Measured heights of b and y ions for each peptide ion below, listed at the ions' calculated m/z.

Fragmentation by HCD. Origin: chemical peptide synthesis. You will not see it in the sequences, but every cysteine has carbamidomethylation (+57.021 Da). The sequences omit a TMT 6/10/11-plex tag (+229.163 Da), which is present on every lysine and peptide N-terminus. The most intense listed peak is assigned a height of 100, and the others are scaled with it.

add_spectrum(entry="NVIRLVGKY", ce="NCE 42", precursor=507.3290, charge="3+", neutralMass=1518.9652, x=[182.081, 344.213, 356.737, 443.282, 539.339, 556.366, 588.887, 596.361, 695.429, 712.467, 808.513, 924.619, 964.614, 981.641], int=[6, 35, 14, 81, 13, 31, 5, 70, 100, 4, 45, 3, 4, 7], annotation=["y1", "b1", "b4++", "b2", "y2", "b3", "y8++", "y3", "y4", "b4", "y5", "b6", "y6", "b7"])

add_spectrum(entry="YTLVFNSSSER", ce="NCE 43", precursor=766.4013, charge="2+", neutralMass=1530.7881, x=[175.119, 304.162, 391.194, 393.234, 478.226, 494.281, 565.258, 607.365, 679.301, 706.434, 826.369, 853.502, 925.437, 967.545, 1038.521, 1054.577, 1139.569, 1141.609], int=[100, 11, 11, 65, 13, 78, 15, 98, 10, 81, 19, 21, 15, 9, 12, 3, 16, 2], annotation=["y1", "y2", "y3", "b1", "y4", "b2", "y5", "b3", "y6", "b4", "y7", "b5", "y8", "b6", "y9", "b7", "y10", "b8"])

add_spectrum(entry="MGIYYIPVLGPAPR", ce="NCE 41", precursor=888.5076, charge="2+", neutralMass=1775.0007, x=[175.119, 272.172, 343.209, 361.211, 418.232, 440.262, 497.283, 531.316, 610.367, 694.380, 709.436, 806.488, 857.443, 919.572, 970.527, 1067.580, 1082.636, 1166.648, 1245.699, 1336.754, 1358.783, 1415.805], int=[14, 23, 2, 46, 94, 14, 20, 75, 13, 100, 5, 70, 96, 18, 51, 2, 24, 6, 33, 2, 7, 27], annotation=["y1", "y2", "y3", "b1", "b2", "y4", "y5", "b3", "y6", "b4", "y7", "y8", "b5", "y9", "b6", "b7", "y10", "b8", "y11", "b10", "y12", "y13"])

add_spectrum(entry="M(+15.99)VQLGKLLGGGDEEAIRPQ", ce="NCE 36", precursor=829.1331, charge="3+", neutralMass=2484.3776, x=[147.076, 244.129, 377.206, 400.230, 476.274, 513.314, 566.352, 584.352, 604.333, 622.894, 679.436, 707.946, 713.394, 717.417, 736.457, 774.438, 822.481, 842.437, 856.481, 884.991, 887.003, 941.533, 951.524, 957.464, 987.043, 1005.563, 1014.485, 1043.585, 1055.097, 1071.506, 1128.528, 1241.612, 1354.696], int=[17, 100, 30, 16, 9, 9, 21, 38, 8, 19, 13, 6, 19, 12, 3, 2, 9, 49, 6, 20, 4, 16, 6, 3, 6, 13, 6, 3, 20, 13, 46, 21, 11], annotation=["y1", "y2", "b1", "y3", "b2", "y4", "b6++", "y5", "b3", "b7++", "b8++", "b9++", "y6", "b4", "b10++", "b5", "b12++", "y7", "y14++", "y15++", "b13++", "y16++", "b14++", "y8", "b15++", "y17++", "y9", "b16++", "y18++", "y10", "y11", "y12", "y13"])

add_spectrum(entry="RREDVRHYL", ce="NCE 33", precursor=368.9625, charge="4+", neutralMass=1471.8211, x=[132.102, 181.462, 193.639, 224.477, 262.819, 271.690, 295.165, 336.211, 344.200, 347.875, 386.271, 393.562, 393.725, 432.224, 443.259, 447.916, 521.309, 542.372, 588.325, 589.839, 687.394, 786.442, 802.421, 885.510], int=[23, 4, 3, 8, 62, 51, 19, 14, 40, 53, 4, 56, 100, 4, 11, 14, 59, 2, 4, 4, 12, 2, 1, 1], annotation=["y1", "b2+++", "b1++", "b3+++", "b4+++", "b2++", "y2", "b3++", "y5++", "b6+++", "b1", "b7+++", "b4++", "y3", "b5++", "b8+++", "b6++", "b2", "y4", "b7++", "y5", "b4", "y6", "b5"])